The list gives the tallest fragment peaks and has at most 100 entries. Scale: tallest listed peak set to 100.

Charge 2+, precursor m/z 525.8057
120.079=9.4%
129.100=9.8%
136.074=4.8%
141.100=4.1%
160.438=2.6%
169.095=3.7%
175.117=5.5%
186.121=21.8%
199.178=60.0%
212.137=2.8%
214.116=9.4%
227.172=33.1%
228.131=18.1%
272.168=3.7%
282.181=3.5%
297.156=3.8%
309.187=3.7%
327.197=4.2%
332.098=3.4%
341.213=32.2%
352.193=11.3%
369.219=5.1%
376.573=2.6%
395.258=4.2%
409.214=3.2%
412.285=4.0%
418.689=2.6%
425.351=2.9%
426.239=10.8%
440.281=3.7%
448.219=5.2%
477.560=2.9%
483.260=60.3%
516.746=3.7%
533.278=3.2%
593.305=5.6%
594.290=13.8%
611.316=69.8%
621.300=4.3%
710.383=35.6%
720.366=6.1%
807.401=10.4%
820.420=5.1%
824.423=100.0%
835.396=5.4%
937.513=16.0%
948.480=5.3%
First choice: ILNVQGGPPR
Confidence in the match: 0.99
Bonds covered: 9 of 9; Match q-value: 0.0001; Order taken from the database: none
What each peak is: 175.117 y1, 186.121 internal-NV-CO, 199.178 a2, 214.116 internal-NV, 227.172 b2, 228.131 internal-LN, 272.168 y2, 327.197 internal-LNV, 341.213 b3, 352.193 y3-NH3, 369.219 y3, 409.214 y4-NH3, 412.285 a4, 426.239 y4, 440.281 b4, 483.260 y5, 594.290 y6-NH3, 611.316 y6, 710.383 y7, 807.401 y8-NH3, 824.423 y8, 937.513 y9

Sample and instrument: Source species: Arabidopsis thaliana. enzyme=trypsin. Run on Orbitrap Exploris 480, fragmented with HCD.